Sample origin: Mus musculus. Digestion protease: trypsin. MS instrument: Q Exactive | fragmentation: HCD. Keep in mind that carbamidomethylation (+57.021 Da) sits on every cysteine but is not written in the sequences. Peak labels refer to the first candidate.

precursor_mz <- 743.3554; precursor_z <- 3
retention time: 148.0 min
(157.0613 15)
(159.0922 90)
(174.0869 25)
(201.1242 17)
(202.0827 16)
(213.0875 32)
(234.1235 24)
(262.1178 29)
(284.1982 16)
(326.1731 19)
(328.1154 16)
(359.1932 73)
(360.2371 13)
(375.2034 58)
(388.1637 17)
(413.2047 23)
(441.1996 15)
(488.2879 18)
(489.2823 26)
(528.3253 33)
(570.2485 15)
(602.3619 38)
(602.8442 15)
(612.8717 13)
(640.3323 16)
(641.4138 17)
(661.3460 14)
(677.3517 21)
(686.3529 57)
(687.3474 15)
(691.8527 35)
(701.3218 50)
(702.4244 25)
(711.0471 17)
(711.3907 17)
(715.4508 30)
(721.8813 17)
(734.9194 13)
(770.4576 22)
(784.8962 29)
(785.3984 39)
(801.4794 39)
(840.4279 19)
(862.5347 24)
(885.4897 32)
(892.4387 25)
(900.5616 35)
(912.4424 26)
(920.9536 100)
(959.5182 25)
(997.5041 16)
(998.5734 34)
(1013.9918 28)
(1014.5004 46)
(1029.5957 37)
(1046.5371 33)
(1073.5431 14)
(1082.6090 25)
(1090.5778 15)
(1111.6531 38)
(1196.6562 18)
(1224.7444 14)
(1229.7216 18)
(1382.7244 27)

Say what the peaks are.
{"y3 +RGK": 360.2371, "y4 +E": 489.2823, "y5 +I": 602.3619, "y6 +L": 715.4508, "y9 +GYF": 1082.6090, "y10 +N": 1196.6562, "y12 +GE": 1382.7244, "y12^2+": 691.8527, "y13^2+ +W": 784.8962, "y15^2+ +SQ": 892.4387, "y16^2+ +G": 920.9536, "y17^2+ +W": 1013.9918, "b2 +NS": 202.0827, "b3 +W": 388.1637, "y14-NH3^2+": 840.4279, "y16-NH3^2+": 912.4424, "a2": 174.0869, "immonium W": 159.0922, "y13^2+ iso1": 785.3984, "y17^2+ iso1": 1014.5004}

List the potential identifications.
NSWGSQWGENGYFLIERGK
Assignment confidence: 99%

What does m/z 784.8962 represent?
The peak at m/z 784.8962 belongs to y13^2+, i.e. the last 13 residues (WGENGYFLIERGK), charge 2+.

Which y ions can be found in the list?
y3, y4, y5, y6, y9, y10, y12, y13, y15, y16 and y17.